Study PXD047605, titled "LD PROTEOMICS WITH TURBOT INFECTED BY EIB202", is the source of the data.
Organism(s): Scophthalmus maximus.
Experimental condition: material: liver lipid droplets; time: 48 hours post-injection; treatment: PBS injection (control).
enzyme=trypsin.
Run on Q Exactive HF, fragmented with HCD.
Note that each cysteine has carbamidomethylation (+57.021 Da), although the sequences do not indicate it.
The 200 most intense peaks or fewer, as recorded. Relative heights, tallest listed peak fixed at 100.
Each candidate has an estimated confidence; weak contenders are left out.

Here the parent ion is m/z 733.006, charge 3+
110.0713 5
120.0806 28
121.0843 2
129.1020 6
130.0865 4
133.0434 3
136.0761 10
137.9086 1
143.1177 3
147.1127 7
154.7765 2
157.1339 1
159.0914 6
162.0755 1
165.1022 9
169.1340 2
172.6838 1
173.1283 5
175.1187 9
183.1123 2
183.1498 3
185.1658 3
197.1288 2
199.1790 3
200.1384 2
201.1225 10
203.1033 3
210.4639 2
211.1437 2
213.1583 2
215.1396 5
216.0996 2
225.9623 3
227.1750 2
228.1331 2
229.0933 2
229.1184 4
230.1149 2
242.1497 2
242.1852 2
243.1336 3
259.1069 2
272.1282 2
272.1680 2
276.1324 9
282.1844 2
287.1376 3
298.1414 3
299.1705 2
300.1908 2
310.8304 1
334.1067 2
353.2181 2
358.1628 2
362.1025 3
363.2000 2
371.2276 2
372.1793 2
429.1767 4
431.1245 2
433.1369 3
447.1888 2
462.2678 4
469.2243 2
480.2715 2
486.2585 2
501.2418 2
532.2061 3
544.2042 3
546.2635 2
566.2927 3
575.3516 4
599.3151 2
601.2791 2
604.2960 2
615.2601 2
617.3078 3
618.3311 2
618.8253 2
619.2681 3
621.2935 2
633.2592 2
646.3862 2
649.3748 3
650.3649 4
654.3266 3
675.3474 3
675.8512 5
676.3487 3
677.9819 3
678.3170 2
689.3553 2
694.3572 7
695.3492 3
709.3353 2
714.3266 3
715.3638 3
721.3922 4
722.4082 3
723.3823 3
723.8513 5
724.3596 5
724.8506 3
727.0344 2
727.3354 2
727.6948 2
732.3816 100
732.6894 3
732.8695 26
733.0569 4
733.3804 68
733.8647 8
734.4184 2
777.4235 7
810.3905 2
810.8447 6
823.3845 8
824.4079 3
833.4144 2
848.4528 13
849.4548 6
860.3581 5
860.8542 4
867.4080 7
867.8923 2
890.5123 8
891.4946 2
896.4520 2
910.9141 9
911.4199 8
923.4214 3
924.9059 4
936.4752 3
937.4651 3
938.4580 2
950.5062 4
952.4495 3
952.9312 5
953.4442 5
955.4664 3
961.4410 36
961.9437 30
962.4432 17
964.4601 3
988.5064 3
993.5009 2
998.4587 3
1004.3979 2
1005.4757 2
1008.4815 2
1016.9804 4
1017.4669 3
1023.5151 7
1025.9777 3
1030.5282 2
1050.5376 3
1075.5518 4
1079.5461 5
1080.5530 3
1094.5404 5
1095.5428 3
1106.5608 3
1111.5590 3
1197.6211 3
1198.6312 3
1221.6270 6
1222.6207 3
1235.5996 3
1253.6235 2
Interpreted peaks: 120.0806 [imm. F]; 121.0843 [imm. F 13C]; 136.0761 [imm. Y]; 175.1187 [y1]; 259.1069 [b2-NH3]; 276.1324 [b2]; 287.1376 [y2-NH3]; 371.2276 [internal VASL]; 447.1888 [b4-NH3]; 566.2927 [y4]; 689.3553 [y12-H2O++]; 694.3572 [y5]; 727.3354 [precursor-NH3+++]; 810.3905 [y14++]; 823.3845 [y6]; 867.4080 [y15++]; 910.9141 [y16++]; 911.4199 [y16++ 13C]; 936.4752 [y7]; 952.4495 [y17-H2O++]; 952.9312 [y17-NH3++]; 961.4410 [y17++]; 961.9437 [y17++ 13C]; 962.4432 [y17++ 13C2]; 1004.3979 [b9]; 1023.5151 [y8]; 1094.5404 [y9]; 1095.5428 [y9 13C]
Best hit: FQTSNSDTTVASLEQYVER and a sodium ion in place of a proton (+21.982 Da), position not fixed by the fragments (very likely)
Precursor neutral mass: 2195.996 Da